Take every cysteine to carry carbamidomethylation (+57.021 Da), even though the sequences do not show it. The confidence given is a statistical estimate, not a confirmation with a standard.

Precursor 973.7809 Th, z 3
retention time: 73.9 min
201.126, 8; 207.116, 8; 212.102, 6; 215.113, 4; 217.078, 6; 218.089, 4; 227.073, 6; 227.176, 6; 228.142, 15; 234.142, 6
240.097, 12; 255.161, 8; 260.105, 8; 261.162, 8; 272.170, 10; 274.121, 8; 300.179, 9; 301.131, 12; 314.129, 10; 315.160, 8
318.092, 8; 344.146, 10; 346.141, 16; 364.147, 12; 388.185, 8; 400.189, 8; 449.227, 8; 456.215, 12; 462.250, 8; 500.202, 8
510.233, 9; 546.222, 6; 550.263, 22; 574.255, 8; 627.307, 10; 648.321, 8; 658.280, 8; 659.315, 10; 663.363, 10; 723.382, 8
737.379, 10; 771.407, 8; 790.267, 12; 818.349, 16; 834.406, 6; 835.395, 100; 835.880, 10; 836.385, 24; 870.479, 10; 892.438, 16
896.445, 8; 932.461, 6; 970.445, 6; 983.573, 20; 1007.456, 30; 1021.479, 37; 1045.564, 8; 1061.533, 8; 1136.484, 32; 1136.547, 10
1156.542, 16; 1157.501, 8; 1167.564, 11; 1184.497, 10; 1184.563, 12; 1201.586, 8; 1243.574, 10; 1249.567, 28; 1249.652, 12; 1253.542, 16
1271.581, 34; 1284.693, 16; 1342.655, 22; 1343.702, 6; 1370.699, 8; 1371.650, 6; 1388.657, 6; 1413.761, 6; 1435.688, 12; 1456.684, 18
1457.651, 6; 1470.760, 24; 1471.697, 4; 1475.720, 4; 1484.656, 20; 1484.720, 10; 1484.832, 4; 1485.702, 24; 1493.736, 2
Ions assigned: 234.142 (y2 +SK); 462.250 (y4 +DL); 892.438 (y8); 1007.456 (y9 +D); 1136.484 (y10 +E); 1249.567 (y11 +L); 550.263 (b4); 835.395 (b7 +LGD); 1021.479 (b8 +W); 1271.581 (b10 +YS); 1484.656 (b12 +VN); 835.880 (b13^2+ +W); 1253.542 (b10-H2O); 1243.574 (a10); 1456.684 (a12); 318.092 (internal-DSD); 344.146 (internal-DVE)
Call: RETYLGDWYSVNWLEDSDVEDLSK (90%)
Formula: C130H187N31O46; Calculated monoisotopic mass: 2918.3246 Da; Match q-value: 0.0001

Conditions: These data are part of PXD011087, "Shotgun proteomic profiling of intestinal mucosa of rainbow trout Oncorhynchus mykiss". Organism: Oncorhynchus mykiss. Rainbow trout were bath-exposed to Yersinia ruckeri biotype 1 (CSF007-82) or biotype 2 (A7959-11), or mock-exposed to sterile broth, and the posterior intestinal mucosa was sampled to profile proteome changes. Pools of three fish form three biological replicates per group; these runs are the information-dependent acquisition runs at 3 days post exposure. Enzyme: trypsin. The experiment used TripleTOF 5600 as its mass spectrometer.